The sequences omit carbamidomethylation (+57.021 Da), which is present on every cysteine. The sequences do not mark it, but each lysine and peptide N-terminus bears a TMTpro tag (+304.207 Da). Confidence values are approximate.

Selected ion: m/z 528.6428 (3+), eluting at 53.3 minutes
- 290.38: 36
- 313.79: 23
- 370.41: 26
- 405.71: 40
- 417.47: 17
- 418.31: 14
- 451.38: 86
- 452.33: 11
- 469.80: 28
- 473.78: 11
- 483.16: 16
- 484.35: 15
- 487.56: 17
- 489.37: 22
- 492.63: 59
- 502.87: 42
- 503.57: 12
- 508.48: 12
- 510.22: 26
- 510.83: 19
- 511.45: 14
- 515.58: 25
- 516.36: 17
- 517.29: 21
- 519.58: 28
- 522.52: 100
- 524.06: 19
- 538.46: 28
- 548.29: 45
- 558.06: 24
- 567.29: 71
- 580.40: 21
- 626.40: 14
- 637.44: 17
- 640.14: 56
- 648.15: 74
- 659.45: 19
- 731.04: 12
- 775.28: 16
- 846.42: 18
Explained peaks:
ion	m/z
y1 +K	451.38
y2 +E	580.40
b3 +QLL	659.45
b6 2+ +SEE	502.87
b7 2+ +E	567.29
y1 iso1	452.33
Possible sequences: {"QLLSEEEK": "high, 90%"}
Modified residues: only the fixed ones; Cleavages seen: 3 of 7; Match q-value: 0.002; Organism: Homo sapiens; Measured neutral mass: 1582.907 Da; Order taken from the database: Q1-L3, S4-E6

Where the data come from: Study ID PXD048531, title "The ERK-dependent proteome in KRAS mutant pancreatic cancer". The sample was taken from Homo sapiens. Conditions of this sample: material: cultured cells; health: pancreatic ductal adenocarcinoma (KRAS mutant); extract: total peptides (global proteome); multiplexed conditions: SCH772984 1 uM vs vehicle (DMSO), 1 h and 24 h; fraction: 16. Proteolysis: trypsin. Spectra from Orbitrap Fusion Lumos, fragmentation method CID. Fragment tolerance: 0.5 m/z.